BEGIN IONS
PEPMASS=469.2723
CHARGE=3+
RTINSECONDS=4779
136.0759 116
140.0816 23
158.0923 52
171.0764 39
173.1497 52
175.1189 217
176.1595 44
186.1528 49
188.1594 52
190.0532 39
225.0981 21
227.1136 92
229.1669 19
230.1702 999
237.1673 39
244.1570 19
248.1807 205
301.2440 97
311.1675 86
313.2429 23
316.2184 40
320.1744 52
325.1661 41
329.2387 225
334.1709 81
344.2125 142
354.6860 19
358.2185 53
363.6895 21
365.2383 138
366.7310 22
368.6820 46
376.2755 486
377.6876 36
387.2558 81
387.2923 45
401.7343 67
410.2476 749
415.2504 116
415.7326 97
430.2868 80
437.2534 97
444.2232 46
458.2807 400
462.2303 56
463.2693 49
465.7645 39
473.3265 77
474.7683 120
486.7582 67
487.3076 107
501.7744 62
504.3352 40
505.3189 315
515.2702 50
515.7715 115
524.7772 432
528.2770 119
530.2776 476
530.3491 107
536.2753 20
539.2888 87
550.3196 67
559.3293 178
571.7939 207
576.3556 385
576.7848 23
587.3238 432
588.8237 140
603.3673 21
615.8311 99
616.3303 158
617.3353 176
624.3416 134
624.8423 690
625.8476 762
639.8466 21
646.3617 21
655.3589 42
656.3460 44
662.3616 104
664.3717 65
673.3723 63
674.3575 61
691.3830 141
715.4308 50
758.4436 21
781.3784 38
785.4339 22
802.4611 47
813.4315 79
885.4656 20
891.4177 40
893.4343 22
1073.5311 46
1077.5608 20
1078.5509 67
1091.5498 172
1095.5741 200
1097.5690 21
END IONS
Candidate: [TMT6plex]-VEESRAEK[TMT6plex] (0.99)
Modified residues: a TMT 6/10/11-plex tag on the N-terminus and a TMT 6/10/11-plex tag on K8
Molecular formula: C54[13C]8H106N14[15N]2O20
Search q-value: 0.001
Protein's organism: Homo sapiens
Order not fixed by the main ion series: none
Peak labels:
ion	m/z
y1	376.28
y2	505.32
y3	576.36
y4^2	366.73
y5^2	410.25
y6^2	474.77
y7^2	539.29
b1	329.24
b2	458.28
b3	587.32
b4	674.36
b5^2	415.73
b7^2	515.77
y2-H2O	487.31
y2-H2O^2	244.16
y4-NH3	715.43
y4-NH3^2	358.22
y5-NH3	802.46
y5-NH3^2	401.73
y6-H2O^2	465.76
b4-H2O	656.35
b5-NH3	813.43
a1	301.24
a2	430.29
a3	559.33
a4	646.36
precursor-H2O^3	463.27
int ESRA	444.22
whole tag	230.17

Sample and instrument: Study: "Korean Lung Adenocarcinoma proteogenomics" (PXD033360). Sample source (organism): Homo sapiens. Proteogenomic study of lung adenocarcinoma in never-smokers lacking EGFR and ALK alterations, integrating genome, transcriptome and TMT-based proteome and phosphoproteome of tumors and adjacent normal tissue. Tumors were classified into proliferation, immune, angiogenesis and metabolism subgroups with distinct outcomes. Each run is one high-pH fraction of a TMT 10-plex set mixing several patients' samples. Experimental condition: material: lung tissue; clinical group: never-smoker lung adenocarcinoma without EGFR or ALK alteration; extract: tryptic peptides, high-pH reversed-phase fraction, global proteome; fraction: 22. The sample was digested using trypsin. The instrument in this experiment was Q Exactive; ions were fragmented by HCD.